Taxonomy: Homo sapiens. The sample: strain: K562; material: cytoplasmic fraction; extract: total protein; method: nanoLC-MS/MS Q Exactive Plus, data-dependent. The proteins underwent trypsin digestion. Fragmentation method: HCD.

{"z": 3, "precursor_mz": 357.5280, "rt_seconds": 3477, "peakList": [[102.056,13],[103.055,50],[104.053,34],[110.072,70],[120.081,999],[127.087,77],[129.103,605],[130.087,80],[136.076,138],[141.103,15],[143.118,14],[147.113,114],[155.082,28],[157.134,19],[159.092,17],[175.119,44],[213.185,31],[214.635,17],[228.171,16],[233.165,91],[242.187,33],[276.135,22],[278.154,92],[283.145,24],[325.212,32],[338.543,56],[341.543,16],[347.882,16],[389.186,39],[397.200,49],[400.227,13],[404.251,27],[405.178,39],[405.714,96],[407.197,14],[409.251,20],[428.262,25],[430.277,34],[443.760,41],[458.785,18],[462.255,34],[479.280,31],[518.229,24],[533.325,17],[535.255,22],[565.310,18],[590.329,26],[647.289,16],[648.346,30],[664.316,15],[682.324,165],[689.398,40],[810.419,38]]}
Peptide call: FIKFQEMK (prob. 99%)
Calculated monoisotopic mass: 1069.5630 Da
Precursor mass error: -0.8 ppm
Cleavages seen: 7 of 7
From protein: DNA replication licensing factor MCM7 (MCM7, P33993)
Protein positions: 229-236
Taxon: Homo sapiens
Residues whose order the peaks leave open: none
Fragment matches: 147.113 (y1); 278.154 (y2); 407.197 (y3); 535.255 (y4); 682.324 (y5); 810.419 (y6); 405.714 (y6(2+)); 462.255 (y7(2+)); 129.103 (y1-H2O); 130.087 (y1-NH3); 389.186 (y3-H2O); 518.229 (y4-NH3); 664.316 (y5-H2O); 397.200 (y6-NH3(2+)); 233.165 (a2); 242.187 (int(IK)); 276.135 (int(FQ)); 405.178 (int(FQE)); 102.056 (Imm-E); 104.053 (Imm-M); 120.081 (Imm-F)